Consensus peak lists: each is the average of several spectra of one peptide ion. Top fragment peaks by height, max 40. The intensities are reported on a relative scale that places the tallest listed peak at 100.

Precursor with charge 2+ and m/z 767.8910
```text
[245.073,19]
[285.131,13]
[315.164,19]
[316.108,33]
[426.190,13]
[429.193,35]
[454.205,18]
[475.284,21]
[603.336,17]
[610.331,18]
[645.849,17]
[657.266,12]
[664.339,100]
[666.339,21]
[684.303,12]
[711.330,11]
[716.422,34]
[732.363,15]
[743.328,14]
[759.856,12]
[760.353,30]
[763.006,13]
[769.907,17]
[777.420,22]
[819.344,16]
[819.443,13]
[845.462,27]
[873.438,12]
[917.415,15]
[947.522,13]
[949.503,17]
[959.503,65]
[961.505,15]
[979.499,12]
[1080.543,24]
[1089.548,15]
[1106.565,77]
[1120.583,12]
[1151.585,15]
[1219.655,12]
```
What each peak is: 245.073 (b(2)), 316.108 (b(3)), 429.193 (b(4)), 475.284 (y(4)), 603.336 (y(5)), 610.331 (y(10)^2), 645.849 (y(11)^2), 716.422 (y(6)), 819.344 (b(7)), 845.462 (y(7)), 959.503 (y(8)), 1089.548 (y(9)-NH3), 1106.565 (y(9)), 1219.655 (y(10))
Match: DEAIFNEIQSQLK (prob. 0.99)
PTMs: none; Calculated mass: 1533.7675 Da

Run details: The sample was obtained from Zea mays. Fragmentation was done with CID.